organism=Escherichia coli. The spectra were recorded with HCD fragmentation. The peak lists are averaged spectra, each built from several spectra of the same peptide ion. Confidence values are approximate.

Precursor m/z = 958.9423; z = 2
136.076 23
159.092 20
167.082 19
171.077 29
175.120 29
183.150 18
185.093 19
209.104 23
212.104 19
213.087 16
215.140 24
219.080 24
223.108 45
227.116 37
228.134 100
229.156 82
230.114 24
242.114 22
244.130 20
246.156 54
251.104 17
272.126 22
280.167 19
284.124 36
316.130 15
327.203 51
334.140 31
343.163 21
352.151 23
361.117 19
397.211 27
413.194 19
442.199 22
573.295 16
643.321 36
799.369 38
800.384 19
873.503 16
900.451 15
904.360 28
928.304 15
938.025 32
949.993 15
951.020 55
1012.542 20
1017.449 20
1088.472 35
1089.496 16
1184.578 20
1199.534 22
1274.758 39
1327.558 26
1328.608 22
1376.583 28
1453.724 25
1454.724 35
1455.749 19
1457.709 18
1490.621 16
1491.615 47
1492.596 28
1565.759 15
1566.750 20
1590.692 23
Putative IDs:
* TSAEALQQAIDDNFWHA (0.90)
Mods: none | Theoretical neutral mass: 1915.8701 Da | Matched intensity: 20% | Residues the ladder does not order: T1-A5, D11-F14, H16-A17
Assignments:
159.092: imm W
171.077: b(2)-H2O
209.104: y(2)-H2O
227.116: y(2)
242.114: b(3)-H2O
413.194: y(3)
442.199: b(5)-H2O
573.295: b(6)
900.451: b(9)
904.360: y(7)
1017.449: y(8)
1088.472: y(9)
1199.534: y(10)-NH3
1327.558: y(11)-NH3
1457.709: y(12)